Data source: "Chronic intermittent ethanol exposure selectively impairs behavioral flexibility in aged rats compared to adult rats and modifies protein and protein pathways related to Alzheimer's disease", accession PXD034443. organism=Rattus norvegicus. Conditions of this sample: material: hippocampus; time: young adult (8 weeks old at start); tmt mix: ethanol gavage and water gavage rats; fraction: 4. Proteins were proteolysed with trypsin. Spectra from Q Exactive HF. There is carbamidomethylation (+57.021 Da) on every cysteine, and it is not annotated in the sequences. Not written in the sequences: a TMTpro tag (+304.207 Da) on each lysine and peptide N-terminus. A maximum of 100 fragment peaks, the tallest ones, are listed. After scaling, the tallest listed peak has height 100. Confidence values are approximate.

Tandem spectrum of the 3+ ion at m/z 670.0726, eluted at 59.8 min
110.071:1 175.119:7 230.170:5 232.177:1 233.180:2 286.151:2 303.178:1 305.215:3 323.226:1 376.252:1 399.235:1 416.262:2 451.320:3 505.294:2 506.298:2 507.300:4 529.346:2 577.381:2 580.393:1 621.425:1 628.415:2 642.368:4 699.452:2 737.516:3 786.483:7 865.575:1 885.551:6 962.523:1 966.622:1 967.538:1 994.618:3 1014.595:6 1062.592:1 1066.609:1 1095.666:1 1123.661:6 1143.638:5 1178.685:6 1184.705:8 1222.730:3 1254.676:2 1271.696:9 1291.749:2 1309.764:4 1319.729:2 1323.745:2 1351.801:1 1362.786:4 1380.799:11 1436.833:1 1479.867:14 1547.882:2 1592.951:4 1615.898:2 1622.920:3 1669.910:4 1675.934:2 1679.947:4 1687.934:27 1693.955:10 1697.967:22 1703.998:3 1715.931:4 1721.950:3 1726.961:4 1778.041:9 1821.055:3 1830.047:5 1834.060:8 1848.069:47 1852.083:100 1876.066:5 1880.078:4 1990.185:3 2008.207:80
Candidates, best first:
1. KQEEVSAVIIQR (confidence 98%)
Elemental formula: C76[13C]14H156N20[15N]4O26
Calculated mass: 2007.1974 Da
Precursor mass error: -0.7 ppm
Matched intensity: 37%
Bonds covered: 11 of 11
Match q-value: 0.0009
Annotated peaks:
175.119: y1
303.178: y2
416.262: y3
529.346: y4
628.415: y5
699.452: y6
786.483: y7
885.551: y8
1014.595: y9
1143.638: y10
1271.696: y11
737.516: b1
865.575: b2
994.618: b3
1123.661: b4
1222.730: b5
1309.764: b6
1380.799: b7
1479.867: b8
1592.951: b9
286.151: y2-NH3
399.235: y3-NH3
1254.676: y11-NH3
1291.749: b6-H2O
1362.786: b7-H2O
966.622: a3
1095.666: a4
2008.207: precursor
305.215: tag ion